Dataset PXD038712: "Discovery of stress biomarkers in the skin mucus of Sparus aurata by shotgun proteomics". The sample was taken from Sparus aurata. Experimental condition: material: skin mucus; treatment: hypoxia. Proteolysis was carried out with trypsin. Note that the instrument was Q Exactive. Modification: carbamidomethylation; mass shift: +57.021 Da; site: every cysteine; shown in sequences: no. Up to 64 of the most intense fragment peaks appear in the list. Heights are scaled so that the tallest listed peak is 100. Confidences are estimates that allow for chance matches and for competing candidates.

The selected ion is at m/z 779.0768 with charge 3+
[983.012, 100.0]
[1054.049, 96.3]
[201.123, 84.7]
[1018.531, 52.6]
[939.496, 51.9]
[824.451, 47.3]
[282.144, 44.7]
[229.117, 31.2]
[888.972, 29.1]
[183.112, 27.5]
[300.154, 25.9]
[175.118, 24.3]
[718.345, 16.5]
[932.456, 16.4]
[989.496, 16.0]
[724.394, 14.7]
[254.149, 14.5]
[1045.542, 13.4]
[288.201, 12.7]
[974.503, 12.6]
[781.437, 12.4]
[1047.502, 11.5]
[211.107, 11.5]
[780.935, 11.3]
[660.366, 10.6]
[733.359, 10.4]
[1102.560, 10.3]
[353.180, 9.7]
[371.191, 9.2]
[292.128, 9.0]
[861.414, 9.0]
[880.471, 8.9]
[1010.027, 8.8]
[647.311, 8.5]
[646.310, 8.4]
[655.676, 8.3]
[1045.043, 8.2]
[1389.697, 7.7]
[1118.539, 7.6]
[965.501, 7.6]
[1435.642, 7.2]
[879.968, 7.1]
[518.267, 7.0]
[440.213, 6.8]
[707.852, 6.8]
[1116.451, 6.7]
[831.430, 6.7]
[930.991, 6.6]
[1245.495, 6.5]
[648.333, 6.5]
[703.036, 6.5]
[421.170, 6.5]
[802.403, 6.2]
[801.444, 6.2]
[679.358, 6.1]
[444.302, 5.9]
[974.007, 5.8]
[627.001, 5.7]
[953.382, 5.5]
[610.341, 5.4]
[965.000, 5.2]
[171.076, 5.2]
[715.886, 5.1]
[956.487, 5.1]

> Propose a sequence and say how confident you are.
EVAASTESLQTSKSEITEIRR - 0.99

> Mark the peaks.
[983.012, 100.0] y17²⁺
[1054.049, 96.3] y19²⁺
[201.123, 84.7] a2
[1018.531, 52.6] y18²⁺
[939.496, 51.9] y16²⁺
[824.451, 47.3] y14²⁺
[282.144, 44.7] b3-H2O
[229.117, 31.2] b2
[888.972, 29.1] y15²⁺
[183.112, 27.5] unknown
[300.154, 25.9] b3
[175.118, 24.3] y1
[718.345, 16.5] unknown
[932.456, 16.4] unknown
[989.496, 16.0] unknown
[724.394, 14.7] y12²⁺
[254.149, 14.5] unknown
[1045.542, 13.4] y19-NH3²⁺
[288.201, 12.7] unknown
[974.503, 12.6] y17-NH3²⁺
[781.437, 12.4] y13²⁺ iso1
[1047.502, 11.5] unknown
[211.107, 11.5] b2-H2O
[780.935, 11.3] y13²⁺
[660.366, 10.6] y11²⁺
[733.359, 10.4] unknown
[1102.560, 10.3] unknown
[353.180, 9.7] b4-H2O
[371.191, 9.2] b4
[292.128, 9.0] unknown
[861.414, 9.0] unknown
[880.471, 8.9] y15-H2O²⁺ iso1
[1010.027, 8.8] unknown
[647.311, 8.5] unknown
[646.310, 8.4] unknown
[655.676, 8.3] unknown
[1045.043, 8.2] y19-H2O²⁺
[1389.697, 7.7] unknown
[1118.539, 7.6] unknown
[965.501, 7.6] unknown
[1435.642, 7.2] unknown
[879.968, 7.1] y15-H2O²⁺
[518.267, 7.0] unknown
[440.213, 6.8] b5-H2O
[707.852, 6.8] unknown
[1116.451, 6.7] unknown
[831.430, 6.7] unknown
[930.991, 6.6] y16-NH3²⁺
[1245.495, 6.5] unknown
[648.333, 6.5] unknown
[703.036, 6.5] y19³⁺
[421.170, 6.5] unknown
[802.403, 6.2] unknown
[801.444, 6.2] unknown
[679.358, 6.1] y18³⁺
[444.302, 5.9] y3
[974.007, 5.8] y17-H2O²⁺
[627.001, 5.7] unknown
[953.382, 5.5] unknown
[610.341, 5.4] unknown
[965.000, 5.2] unknown
[171.076, 5.2] unknown
[715.886, 5.1] y12-NH3²⁺
[956.487, 5.1] unknown